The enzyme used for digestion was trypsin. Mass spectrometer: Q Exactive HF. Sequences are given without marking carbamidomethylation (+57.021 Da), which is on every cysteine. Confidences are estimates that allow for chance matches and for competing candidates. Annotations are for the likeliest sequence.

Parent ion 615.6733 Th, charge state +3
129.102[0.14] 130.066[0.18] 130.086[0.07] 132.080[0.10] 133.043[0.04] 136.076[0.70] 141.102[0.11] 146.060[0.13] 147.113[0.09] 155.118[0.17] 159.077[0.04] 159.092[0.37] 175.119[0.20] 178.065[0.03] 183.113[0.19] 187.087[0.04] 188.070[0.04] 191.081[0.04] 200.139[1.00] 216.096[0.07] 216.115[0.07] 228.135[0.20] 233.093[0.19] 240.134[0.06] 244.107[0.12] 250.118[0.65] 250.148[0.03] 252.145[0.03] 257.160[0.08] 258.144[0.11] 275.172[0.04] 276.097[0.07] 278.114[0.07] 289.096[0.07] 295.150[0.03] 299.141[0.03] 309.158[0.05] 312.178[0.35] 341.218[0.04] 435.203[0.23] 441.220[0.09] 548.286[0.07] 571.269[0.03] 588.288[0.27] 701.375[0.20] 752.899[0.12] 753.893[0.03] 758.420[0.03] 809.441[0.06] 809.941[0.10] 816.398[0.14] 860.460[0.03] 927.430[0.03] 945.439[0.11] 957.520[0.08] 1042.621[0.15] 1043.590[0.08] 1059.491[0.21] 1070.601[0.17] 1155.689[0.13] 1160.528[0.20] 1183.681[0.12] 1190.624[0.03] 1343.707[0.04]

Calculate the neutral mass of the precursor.
The neutral mass is 1843.998 Da, from (m/z − 1.00728) × 3.

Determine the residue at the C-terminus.
Lysine, written K.

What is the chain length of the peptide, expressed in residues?
16 amino acid residues.

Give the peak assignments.
y_1 +K 147.11
y_2 +Q 275.17
y_3 +C 435.20
y_4 +I 548.29
y_6 +PI 758.42
y_9 +FRE 1190.62
y_13^2+ 752.90
y_14^2+ +L 809.44
b_2 +NI 228.14
b_3 +L 341.22
y_1-18 129.10
y_1-17 130.09
y_2-18 257.16
y_2-17 258.14
a_2 200.14
int(GGT) 216.10
Imm-C(cam) 133.04
y_14^2+ iso1 809.94

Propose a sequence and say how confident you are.
NILGGTVFREPIICQK (prob. 0.99)

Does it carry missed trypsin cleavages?
The missed-cleavage count is 1, with no cut after R9.

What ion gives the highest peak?
The m/z 200.139 peak is a_2, meaning the first 2 residues (NI), charge 1+, minus CO.